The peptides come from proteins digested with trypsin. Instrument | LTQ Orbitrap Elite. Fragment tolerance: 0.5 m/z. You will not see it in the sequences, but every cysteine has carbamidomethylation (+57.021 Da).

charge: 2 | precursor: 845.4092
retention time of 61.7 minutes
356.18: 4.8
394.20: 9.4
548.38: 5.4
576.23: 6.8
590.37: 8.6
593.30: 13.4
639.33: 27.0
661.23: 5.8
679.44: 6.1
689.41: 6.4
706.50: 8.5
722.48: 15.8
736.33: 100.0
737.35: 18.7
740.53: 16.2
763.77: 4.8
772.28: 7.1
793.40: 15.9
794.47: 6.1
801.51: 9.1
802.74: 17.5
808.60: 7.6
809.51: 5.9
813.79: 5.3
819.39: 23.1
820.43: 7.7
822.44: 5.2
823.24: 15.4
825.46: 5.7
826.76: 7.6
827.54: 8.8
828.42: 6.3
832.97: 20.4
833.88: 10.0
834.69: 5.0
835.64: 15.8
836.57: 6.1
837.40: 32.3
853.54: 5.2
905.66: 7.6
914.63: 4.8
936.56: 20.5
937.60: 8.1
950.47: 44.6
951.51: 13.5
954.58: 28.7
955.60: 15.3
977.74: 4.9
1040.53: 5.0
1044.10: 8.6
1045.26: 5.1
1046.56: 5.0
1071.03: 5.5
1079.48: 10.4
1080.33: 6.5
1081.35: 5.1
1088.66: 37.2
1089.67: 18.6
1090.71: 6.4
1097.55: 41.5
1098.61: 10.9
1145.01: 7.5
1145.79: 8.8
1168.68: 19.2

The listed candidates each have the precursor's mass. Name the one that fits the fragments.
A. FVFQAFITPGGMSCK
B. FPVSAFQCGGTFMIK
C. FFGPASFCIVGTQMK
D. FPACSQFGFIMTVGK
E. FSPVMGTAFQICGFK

Option A. Matched b and y ions per candidate: 13 for A, 3 for B, 3 for C, 1 for D and 3 for E.

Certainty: 99%
Peak assignments:
- 736.33: y7
- 950.47: y9
- 1097.55: y10
- 837.40: y8
- 954.58: b8
- 639.33: y6
- 819.39: y8-H2O
- 936.56: b8-H2O
- 1168.68: y11
- 737.35: y7 13C
- 740.53: b6
- 722.48: b6-H2O or y13 2+
- 955.60: b8 13C
- 951.51: y9 13C
- 593.30: b5
- 1098.61: y10 13C
- 394.20: y3 or b3
- 937.60: b8-H2O 13C
- 576.23: b5-NH3
- 825.46: a7
- 853.54: b7